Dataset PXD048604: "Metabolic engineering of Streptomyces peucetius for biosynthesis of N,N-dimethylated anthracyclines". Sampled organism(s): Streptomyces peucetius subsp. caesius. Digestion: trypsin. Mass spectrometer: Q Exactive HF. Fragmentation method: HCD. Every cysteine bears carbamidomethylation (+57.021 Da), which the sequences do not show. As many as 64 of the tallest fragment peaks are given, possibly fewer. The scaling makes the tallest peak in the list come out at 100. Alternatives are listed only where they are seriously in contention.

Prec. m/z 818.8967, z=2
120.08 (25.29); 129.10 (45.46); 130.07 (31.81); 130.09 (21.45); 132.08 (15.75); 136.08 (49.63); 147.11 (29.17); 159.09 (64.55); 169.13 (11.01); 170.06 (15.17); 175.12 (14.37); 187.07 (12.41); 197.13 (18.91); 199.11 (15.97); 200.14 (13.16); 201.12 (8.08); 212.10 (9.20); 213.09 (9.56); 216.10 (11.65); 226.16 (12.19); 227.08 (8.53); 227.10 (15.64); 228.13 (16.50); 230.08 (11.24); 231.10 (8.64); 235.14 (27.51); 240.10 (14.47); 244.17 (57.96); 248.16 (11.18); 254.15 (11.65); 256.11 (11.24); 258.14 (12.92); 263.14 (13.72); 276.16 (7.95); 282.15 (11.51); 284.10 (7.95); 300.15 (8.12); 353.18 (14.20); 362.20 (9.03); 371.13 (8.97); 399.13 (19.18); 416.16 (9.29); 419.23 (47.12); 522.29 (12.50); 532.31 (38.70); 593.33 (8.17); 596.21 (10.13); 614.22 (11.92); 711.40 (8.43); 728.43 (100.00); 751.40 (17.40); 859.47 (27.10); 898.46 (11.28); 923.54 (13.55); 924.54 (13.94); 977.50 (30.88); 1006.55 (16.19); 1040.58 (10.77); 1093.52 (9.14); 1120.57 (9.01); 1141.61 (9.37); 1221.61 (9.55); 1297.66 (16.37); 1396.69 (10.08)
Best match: WGGDTNFMPVIGNTK (confidence 99%)
PTMs: none | Molecular formula: C73H109N19O22S | Theoretical neutral mass: 1635.7715 Da | Mass error: +4.5 ppm | Matched intensity: 39% | Observed mass: 1635.779 Da | Order not fixed by the main ion series: W1-D4, T5-N6, P9-V10
What each peak is: 728.43 y7, 159.09 immonium W, 419.23 y4, 129.10 y1-H2O, 532.31 y5, 147.11 y1, 859.47 y8, 120.08 immonium F, 130.09 y1-NH3, 1006.55 y9, 614.22 b6-NH3, 230.08 GGD internal, 248.16 y2, 416.16 b4, 362.20 y3